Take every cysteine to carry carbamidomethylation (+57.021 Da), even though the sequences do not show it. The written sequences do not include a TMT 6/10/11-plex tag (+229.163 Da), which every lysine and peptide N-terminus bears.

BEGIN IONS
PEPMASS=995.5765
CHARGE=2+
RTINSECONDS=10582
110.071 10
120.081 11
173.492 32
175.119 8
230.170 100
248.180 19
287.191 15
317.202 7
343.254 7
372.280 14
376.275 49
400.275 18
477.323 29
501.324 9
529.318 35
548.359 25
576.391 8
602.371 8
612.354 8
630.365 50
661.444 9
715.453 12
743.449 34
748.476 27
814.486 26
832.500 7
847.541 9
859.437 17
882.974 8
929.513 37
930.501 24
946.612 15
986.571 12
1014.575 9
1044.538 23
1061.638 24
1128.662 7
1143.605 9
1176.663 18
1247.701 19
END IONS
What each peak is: 376.275: y1 +K | 477.323: y2 +T | 548.359: y3 +A | 661.444: y4 +L | 748.476: y5 +S | 847.541: y6 +V | 946.612: y7 +V | 1061.638: y8 +D | 1176.663: y9 +N(deam) | 1247.701: y10 +A | 287.191: b1 +G | 400.275: b2 +L | 529.318: b3 +E | 630.365: b4 +T | 743.449: b5 +I | 814.486: b6 +A | 929.513: b7 +N(deam) | 1044.538: b8 +D | 1143.605: b9 +V | 612.354: b4-H2O | 372.280: a2 | 501.324: a3 | 602.371: a4 | 715.453: a5 | 986.571: prec-H2O^2 | 230.170: intact tag
Suggested sequence: GLETIAN(deam)DVVSLATK
Assignment confidence: 0.99
Modifications: deamidation on N7
Formula: C82[13C]8H154N18[15N]2O29
Matched intensity: 79%
Cleavages seen: 14 of 14
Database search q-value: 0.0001
Neutral mass: 1989.138 Da
Residues the ladder does not order: none

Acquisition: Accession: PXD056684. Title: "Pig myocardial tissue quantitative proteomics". Sample source (organism): Sus scrofa domesticus. Sample conditions: strain: Large White; material: myocardial tissue. Digestion enzyme: trypsin. Mass spectrometer Orbitrap Fusion, fragmentation HCD.